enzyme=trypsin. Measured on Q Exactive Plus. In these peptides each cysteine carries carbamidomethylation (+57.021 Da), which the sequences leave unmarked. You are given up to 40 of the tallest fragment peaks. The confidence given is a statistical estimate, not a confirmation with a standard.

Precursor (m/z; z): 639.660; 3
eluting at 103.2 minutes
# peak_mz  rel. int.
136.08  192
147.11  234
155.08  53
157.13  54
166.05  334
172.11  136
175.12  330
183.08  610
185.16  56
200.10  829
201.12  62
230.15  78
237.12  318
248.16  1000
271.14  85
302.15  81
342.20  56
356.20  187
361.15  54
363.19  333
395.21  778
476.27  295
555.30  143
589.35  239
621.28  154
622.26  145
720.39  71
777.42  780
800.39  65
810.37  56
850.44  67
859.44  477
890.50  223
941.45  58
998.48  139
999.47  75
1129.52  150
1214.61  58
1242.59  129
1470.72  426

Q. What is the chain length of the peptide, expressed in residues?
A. 17 residues long.

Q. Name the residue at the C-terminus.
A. Lysine [K].

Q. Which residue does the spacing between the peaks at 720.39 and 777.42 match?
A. The two peaks differ by 57.03; this matches glycine (G), residue mass 57.02.

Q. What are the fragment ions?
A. 147.11 y1; 248.16 y2; 363.19 y3; 476.27 y4; 589.35 y5; 720.39 y6; 777.42 y7; 890.50 y8; 859.44 y15(2+); 200.10 b2; 271.14 b3; 555.30 b5; 230.15 y2-18; 850.44 y15-18(2+); 183.08 b2-17; 172.11 a2; 302.15 internal LGM; 342.20 internal LLD; 356.20 internal AQR

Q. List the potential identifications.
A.
1) AQAQRPNCTLGMLLDTK | secure, 99%

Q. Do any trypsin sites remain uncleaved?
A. None present.

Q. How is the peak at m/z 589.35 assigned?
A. The peak at m/z 589.35 belongs to y5, i.e. the last 5 residues (LLDTK), charge 1+.